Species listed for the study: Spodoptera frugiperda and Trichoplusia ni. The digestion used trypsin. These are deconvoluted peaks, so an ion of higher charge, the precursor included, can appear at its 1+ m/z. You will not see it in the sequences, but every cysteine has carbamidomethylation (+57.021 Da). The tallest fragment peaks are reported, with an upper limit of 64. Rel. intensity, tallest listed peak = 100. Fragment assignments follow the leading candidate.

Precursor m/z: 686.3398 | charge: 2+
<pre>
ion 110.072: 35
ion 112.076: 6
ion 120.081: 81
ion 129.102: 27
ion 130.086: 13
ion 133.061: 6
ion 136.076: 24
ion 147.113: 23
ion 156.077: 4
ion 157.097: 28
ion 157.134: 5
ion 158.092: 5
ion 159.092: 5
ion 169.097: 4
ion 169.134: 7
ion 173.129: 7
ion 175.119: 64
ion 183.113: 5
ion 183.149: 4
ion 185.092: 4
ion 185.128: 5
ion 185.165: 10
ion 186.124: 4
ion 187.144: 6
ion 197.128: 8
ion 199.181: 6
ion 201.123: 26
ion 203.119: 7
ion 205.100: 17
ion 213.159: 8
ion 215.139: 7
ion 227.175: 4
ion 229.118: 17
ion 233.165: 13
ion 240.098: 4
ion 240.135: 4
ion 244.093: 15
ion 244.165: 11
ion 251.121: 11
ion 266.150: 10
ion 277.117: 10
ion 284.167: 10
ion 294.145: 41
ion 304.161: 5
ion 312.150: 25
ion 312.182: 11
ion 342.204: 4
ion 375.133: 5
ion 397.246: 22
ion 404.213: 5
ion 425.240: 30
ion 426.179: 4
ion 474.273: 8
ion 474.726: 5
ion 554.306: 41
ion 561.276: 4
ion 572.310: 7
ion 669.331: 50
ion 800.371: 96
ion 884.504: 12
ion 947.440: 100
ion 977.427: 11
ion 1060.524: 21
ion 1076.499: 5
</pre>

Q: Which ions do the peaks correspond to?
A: y1 = 175.12 | y2 = 312.18 | y4 = 554.31 | y5 = 669.33 | y6 = 800.37 | y7 = 947.44 | y8 = 1060.52 | b4 = 425.24 | b5 = 572.31 | y1-NH3 = 158.09 | b3-H2O = 294.15 | a2 = 185.09 | a4 = 397.25 | internal TV-CO = 173.13 | internal TV-H2O = 183.11 | internal VL-CO = 185.17 | internal TV = 201.12 | internal VL = 213.16 | Imm-H = 110.07 | Imm-F = 120.08

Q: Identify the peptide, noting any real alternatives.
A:
1. [Gln->pyro-Glu]-QTVLFMDEIHR (very strong, 99%)